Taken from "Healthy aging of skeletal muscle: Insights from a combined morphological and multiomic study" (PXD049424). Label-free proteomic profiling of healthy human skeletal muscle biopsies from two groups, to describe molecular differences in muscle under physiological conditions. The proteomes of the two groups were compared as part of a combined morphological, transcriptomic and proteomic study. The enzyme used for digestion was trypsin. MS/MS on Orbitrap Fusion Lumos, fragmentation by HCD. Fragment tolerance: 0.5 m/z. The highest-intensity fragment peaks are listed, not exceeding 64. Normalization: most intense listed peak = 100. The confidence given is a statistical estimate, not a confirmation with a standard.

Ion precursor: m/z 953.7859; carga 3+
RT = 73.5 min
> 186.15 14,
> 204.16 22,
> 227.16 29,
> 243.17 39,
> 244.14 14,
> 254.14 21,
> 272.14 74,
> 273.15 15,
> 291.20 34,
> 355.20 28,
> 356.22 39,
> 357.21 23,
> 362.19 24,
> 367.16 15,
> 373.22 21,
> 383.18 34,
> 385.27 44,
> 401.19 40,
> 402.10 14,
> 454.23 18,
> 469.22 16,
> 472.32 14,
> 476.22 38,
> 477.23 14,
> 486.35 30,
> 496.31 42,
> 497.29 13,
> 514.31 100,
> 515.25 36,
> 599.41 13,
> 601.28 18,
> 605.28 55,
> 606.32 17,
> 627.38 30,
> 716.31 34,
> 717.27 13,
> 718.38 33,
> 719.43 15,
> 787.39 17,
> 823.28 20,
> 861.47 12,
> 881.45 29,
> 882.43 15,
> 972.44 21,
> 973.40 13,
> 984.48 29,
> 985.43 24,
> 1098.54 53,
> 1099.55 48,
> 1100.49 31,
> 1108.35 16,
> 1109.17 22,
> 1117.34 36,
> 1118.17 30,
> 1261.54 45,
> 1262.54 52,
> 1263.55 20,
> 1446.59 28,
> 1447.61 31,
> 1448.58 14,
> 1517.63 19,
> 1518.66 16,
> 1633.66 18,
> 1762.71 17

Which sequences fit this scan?
SAILEIPSSTVEDAGQYNCYIENASGK
How sure: near certain

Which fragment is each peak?
y2 +GK	204.16
y3 +S	291.20
y4 +A	362.19
y5 +N	476.22
y6 +E	605.28
y7 +I	718.38
y9 +CY	984.48
y10 +N	1098.54
y11 +Y	1261.54
y13 +GQ	1446.59
y14 +A	1517.63
y21++	1117.34
b3 +SAI	272.14
b4 +L	385.27
b5 +E	514.31
b6 +I	627.38
y2-H2O	186.15
y18-H2O++	972.44
b3-H2O	254.14
b4-H2O	367.16
b5-H2O	496.31
a5	486.35
a6	599.41
y5 13C	477.23
b5-H2O 13C	497.29
b5 13C	515.25
y6 13C	606.32
y7 13C	719.43
y13 13C	1447.61
y14 13C	1518.66

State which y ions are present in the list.
y2, y3, y4, y5, y6, y7, y9, y10, y11, y13, y14 and y21.